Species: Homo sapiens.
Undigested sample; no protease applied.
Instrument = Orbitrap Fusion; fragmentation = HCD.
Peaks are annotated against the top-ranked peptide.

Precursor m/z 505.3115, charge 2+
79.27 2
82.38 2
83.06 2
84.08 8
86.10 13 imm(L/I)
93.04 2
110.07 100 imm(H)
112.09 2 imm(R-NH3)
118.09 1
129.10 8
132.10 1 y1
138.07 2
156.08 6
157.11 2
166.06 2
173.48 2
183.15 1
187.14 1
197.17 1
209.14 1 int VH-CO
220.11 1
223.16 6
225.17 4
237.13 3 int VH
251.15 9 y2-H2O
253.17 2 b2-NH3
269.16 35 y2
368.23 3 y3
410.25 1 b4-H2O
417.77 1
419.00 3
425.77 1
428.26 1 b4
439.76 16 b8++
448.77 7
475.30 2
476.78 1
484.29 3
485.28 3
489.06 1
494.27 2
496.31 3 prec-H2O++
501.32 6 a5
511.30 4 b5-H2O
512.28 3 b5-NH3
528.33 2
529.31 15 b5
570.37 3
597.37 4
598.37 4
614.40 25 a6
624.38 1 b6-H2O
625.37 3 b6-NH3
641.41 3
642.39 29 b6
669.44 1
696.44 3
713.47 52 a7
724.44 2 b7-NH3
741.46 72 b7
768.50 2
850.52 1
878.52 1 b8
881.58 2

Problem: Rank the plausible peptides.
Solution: RLASTLVHL
Reliability: 99%

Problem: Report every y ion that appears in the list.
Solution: y1, y2 and y3.